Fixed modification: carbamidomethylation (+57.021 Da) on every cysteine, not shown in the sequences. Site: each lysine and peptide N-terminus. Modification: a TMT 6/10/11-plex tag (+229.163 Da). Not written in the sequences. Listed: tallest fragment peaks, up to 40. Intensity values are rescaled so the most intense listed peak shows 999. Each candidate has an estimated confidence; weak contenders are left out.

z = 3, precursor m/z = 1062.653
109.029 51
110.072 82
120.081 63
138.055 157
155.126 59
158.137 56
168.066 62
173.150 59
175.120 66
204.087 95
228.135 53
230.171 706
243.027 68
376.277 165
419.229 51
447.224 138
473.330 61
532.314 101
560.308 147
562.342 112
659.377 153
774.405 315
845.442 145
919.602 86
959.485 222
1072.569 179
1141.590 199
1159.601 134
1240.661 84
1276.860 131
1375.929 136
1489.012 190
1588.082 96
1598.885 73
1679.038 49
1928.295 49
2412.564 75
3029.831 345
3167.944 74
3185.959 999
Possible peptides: {"GCIVDANLSVLNLVIVKKGEK": 0.99}
Backbone bonds with an ion: 16 of 20
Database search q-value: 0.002
Protein: Small ribosomal subunit protein eS6 (RPS6, P62753)
Protein's organism: Homo sapiens
Order not shown by the fragments: G1-C2, L11-L13, G19-E20
Peak annotations: internal NL at 228.135, whole tag at 230.171, y1 at 376.277, a2 at 419.229, b2 at 447.224, a3 at 532.314, b3 at 560.308, y3 at 562.342, b4 at 659.377, b5 at 774.405, b6 at 845.442, y4 at 919.602, b7 at 959.485, b8 at 1072.569, b9-H2O at 1141.590, b9 at 1159.601, b10-H2O at 1240.661, y5 at 1276.860, y6 at 1375.929, y7 at 1489.012, y8 at 1588.082, b13 at 1598.885, y11 at 1928.295, y16 at 2412.564, parent at 3185.959

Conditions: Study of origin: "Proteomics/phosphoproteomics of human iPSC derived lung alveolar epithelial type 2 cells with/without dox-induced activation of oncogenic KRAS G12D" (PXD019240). Sampled organism(s): Homo sapiens. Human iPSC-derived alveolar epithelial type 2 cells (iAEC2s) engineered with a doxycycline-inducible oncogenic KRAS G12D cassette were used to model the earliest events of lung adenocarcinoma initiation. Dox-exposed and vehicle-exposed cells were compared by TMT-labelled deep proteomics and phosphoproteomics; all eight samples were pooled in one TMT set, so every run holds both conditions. The sample: strain: iPSC line with NKX2-1 GFP and SFTPC tdTomato reporters; material: iPSC-derived alveolar epithelial type 2 cells; genotype: doxycycline-inducible KRAS G12D in AAVS1; extract: whole proteome; tmt mix: doxycycline vs vehicle. Proteins were proteolysed with trypsin. Acquired on Q Exactive HF-X. Where isotope peaks gave a fragment's charge, it was converted to its singly charged m/z.